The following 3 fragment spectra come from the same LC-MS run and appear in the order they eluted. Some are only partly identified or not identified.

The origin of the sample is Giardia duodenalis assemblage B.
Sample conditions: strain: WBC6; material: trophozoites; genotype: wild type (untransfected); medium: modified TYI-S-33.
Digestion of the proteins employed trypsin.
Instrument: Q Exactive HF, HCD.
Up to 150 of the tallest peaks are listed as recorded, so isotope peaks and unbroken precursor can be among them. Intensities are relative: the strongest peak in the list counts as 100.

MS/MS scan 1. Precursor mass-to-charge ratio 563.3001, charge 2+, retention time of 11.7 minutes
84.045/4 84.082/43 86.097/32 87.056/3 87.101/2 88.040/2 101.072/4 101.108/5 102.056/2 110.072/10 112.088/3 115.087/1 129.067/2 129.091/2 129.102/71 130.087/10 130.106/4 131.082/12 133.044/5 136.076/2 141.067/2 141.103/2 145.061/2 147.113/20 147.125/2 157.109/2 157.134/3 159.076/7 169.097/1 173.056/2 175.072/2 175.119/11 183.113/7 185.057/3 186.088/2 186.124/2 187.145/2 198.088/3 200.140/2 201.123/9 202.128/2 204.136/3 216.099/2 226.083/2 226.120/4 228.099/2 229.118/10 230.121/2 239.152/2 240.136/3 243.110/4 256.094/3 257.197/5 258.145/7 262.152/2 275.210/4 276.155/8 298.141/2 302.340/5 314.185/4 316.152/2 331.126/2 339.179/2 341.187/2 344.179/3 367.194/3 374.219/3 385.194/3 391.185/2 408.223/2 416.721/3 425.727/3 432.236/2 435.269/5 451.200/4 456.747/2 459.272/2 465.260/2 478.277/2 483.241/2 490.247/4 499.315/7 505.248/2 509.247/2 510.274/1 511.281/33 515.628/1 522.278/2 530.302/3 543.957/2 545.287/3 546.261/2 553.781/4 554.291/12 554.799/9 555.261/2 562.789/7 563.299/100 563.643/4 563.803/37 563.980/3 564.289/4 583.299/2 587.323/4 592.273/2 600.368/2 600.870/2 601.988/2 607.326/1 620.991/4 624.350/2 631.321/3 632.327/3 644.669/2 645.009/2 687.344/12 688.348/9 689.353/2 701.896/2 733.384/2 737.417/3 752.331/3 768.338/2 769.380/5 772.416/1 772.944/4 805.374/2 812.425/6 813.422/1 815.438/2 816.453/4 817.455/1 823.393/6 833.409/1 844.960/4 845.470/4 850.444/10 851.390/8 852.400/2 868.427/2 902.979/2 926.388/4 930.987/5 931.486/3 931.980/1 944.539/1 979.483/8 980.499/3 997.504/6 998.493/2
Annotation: 147.113 is y1 +K, 204.136 is y2 +G, 530.302 is y6, 587.323 is y7 +G, 812.425 is y9 +PQ, 997.504 is y12 +GGA, 186.124 is b2 +KG, 314.185 is b4 +GA, 979.483 is b12, 490.247 is b12 2+, 129.102 is y1-H2O, 130.087 is y1-NH3, 980.499 is y12-NH3, 169.097 is b2-NH3, 226.120 is b3-NH3, 101.108 is a1, 554.291 is precursor-H2O 2+, 84.045 is immonium Q-NH3, 84.082 is immonium K-NH3, 101.072 is immonium Q, 130.106 is y1-H2O M+1, 813.422 is y9 M+1
Ranking: {"KGGAPQGPAGTGK": "moderate, 65%"}

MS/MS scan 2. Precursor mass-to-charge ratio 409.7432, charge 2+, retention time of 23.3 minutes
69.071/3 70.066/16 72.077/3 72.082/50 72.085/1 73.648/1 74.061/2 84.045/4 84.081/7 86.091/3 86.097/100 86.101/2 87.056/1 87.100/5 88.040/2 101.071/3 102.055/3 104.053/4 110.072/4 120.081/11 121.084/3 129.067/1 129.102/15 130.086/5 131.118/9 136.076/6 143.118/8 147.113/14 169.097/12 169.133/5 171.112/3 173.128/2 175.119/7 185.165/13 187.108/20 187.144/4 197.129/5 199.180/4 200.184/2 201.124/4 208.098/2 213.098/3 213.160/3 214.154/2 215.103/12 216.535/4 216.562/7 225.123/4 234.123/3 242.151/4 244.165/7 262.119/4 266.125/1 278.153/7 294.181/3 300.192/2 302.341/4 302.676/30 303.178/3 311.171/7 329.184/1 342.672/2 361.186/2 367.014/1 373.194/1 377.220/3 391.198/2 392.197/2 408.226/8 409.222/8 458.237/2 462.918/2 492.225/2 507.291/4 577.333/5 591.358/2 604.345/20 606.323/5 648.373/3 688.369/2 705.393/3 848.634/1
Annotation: 147.113 is y1 +K, 278.153 is y2 +M, 377.220 is y3 +V, 577.333 is y5 +SI, 705.393 is y6 +Q, 242.151 is b2 +LQ, 329.184 is b3 +S, 129.102 is y1-H2O, 130.086 is y1-NH3, 688.369 is y6-NH3, 225.123 is b2-NH3, 311.171 is b3-H2O, 214.154 is a2, 173.128 is internal-SI-CO, 185.165 is internal-IV-CO, 201.124 is internal-SI, 213.160 is internal-IV, 300.192 is internal-SIV, 72.082 is immonium V, 84.045 is immonium Q-NH3, 84.081 is immonium K-NH3, 86.097 is immonium L/I, 101.071 is immonium Q, 104.053 is immonium M, 87.100 is immonium L/I M+1
Ranking: {"LQSIVMK": "very high, 99%"}
Mods: none; Formula: C36H67N9O10S

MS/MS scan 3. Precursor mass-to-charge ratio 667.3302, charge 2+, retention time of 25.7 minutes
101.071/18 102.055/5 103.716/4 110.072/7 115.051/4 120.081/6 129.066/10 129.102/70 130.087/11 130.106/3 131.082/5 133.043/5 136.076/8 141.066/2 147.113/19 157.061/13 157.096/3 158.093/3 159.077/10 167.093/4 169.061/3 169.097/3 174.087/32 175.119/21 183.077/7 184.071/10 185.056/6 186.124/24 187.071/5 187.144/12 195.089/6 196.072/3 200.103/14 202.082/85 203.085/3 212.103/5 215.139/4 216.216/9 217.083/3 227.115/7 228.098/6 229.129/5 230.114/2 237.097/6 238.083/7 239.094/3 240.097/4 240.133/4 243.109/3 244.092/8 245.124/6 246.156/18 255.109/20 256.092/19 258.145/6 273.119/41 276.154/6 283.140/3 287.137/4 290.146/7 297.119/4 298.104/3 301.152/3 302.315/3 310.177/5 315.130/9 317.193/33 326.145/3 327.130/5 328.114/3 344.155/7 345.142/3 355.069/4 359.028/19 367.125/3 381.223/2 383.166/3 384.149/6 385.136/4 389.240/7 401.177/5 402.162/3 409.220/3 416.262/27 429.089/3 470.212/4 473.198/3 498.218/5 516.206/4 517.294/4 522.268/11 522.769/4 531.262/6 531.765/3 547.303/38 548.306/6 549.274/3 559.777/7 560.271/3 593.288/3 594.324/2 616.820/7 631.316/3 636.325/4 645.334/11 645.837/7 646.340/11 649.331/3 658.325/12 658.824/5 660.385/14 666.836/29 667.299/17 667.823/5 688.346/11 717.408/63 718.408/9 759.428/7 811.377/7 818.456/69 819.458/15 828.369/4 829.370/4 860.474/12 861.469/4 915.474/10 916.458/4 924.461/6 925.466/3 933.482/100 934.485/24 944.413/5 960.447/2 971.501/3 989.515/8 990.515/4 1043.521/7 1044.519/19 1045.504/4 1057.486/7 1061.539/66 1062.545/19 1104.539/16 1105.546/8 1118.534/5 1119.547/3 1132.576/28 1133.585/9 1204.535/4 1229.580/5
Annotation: 175.119 is y1 +R, 246.156 is y2 +A, 317.193 is y3 +A, 416.262 is y4 +V, 547.303 is y5 +M, 660.385 is y6 +L, 717.408 is y7 +G, 818.456 is y8 +T, 933.482 is y9 +D, 1061.539 is y10 +Q, 1132.576 is y11 +A, 202.082 is b2 +NS, 273.119 is b3 +A, 401.177 is b4 +Q, 516.206 is b5 +D, 158.093 is y1-NH3, 229.129 is y2-NH3, 915.474 is y9-H2O, 916.458 is y9-NH3, 1043.521 is y10-H2O, 1044.519 is y10-NH3, 522.268 is y10-H2O 2+, 184.071 is b2-H2O, 185.056 is b2-NH3, 255.109 is b3-H2O, 256.092 is b3-NH3, 383.166 is b4-H2O, 384.149 is b4-NH3, 174.087 is a2, 245.124 is a3, 658.325 is precursor-H2O 2+, 131.082 is internal-SA-CO, 141.066 is internal-SA-H2O, 159.077 is internal-SA, 200.103 is internal-AQ, 217.083 is internal-DT, 244.092 is internal-QD, 287.137 is internal-SAQ, 315.130 is internal-AQD, 327.130 is internal-QDT-H2O, 345.142 is internal-QDT, 402.162 is internal-SAQD, 101.071 is immonium Q, 203.085 is b2 M+1, 522.769 is y10-H2O 2+ M+1, 548.306 is y5 M+1, 658.824 is precursor-H2O 2+ M+1, 718.408 is y7 M+1, 819.458 is y8 M+1, 934.485 is y9 M+1, 1062.545 is y10 M+1, 1133.585 is y11 M+1
Ranking: {"NSAQDTGLMVAAR": "very high, 99%"}
Mods: none; Formula: C53H92N18O20S